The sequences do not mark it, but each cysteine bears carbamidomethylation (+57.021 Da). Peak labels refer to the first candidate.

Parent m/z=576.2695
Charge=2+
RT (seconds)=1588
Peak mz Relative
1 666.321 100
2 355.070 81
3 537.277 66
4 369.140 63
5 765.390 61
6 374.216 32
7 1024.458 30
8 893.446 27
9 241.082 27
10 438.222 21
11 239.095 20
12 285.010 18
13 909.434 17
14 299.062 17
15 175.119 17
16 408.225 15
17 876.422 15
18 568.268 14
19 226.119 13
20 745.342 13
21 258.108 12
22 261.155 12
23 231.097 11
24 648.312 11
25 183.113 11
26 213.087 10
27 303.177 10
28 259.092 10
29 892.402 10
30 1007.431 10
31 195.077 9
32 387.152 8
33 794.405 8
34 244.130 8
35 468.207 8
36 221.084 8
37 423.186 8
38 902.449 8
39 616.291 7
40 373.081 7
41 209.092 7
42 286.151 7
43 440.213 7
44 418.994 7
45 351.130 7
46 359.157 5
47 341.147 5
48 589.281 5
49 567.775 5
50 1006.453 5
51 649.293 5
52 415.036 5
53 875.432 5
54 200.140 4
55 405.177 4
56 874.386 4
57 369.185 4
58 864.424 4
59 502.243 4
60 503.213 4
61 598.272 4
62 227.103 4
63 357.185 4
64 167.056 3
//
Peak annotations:
175.119,y1+ +R
303.177,y2+ +Q
374.216,y3+ +A
537.277,y4+ +Y
666.321,y5+ +E
765.390,y6+ +V
893.446,y7+ +Q
259.092,b2+ +EE
387.152,b3+ +Q
286.151,y2-NH3+
357.185,y3-NH3+
648.312,y5-H2O+
649.293,y5-NH3+
875.432,y7-H2O+
876.422,y7-NH3+
438.222,y7-H2O++
241.082,b2-H2O+
369.140,b3-H2O+
468.207,b4-H2O+
231.097,a2+
359.157,a3+
258.108,int EQ
Sequence: EEQVEYAQR
Conf.: 99%
Alternative assignments: none
Theoretical neutral mass: 1150.5255 Da; Mass error: -0.9 ppm; Intensity explained: 54%; Bonds covered: 7 of 8; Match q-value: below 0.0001; Protein: Argininosuccinate synthase (argG, O67213); Neutral mass: 1150.524 Da; Residues the ladder does not order: none
Likely co-fragmented peptide: KDDGSIEFNK/2 at m/z 576.78, with b2+ 244.130, y2+ 261.155, y3+ 408.225, b5+ 503.213, b6+ 616.291, y7+ 794.405, b8+ 892.402, y8+ 909.434, b9+ 1006.453, y9+ 1024.458

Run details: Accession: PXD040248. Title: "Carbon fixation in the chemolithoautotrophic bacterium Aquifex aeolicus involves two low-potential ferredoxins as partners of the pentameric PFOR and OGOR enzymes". The sample originates from Aquifex aeolicus. Sample details: strain: VF5; material: cells; medium: SME mineral medium with thiosulfate under H2/CO2; time: late exponential phase; extract: total protein extract (5% SDS), S-Trap digestion. enzyme=trypsin. Instrument: Q Exactive (fragmentation by HCD).